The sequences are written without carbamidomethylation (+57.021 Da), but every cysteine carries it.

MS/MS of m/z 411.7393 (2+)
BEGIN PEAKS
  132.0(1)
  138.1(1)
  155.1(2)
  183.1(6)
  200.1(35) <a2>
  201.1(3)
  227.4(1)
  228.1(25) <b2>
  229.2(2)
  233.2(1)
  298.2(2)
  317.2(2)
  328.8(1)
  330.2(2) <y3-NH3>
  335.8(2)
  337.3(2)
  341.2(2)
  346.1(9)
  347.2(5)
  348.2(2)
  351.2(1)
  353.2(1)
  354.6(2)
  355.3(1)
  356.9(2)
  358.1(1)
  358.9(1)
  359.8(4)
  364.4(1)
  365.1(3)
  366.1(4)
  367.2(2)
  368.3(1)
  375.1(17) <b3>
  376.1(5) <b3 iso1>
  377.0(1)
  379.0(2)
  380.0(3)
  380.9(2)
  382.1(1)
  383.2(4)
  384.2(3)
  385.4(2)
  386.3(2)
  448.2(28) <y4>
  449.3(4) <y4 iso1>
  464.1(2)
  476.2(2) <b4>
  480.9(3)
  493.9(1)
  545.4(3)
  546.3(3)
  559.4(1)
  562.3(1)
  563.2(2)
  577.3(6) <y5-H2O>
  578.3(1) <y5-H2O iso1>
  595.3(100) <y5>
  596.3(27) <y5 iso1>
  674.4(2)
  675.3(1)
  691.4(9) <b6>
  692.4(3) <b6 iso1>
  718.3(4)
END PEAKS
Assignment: NLFTSKL, probability 0.99
Modifications: none
Theoretical neutral mass: 821.4647 Da
Bonds covered: 4 of 6
Neutral mass: 821.464 Da
Residues whose order the peaks leave open: N1-L2, S5-K6

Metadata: Sample organism: Trypanosoma cruzi Dm28c. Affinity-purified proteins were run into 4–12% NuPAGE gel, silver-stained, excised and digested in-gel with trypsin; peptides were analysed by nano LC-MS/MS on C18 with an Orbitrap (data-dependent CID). Sample conditions: strain: Dm28c; treatment: pull-down bait TcSub2. Proteolysis: trypsin. The data come from LTQ Orbitrap XL ETD. The fragment scans are low resolution (about ±0.5 m/z).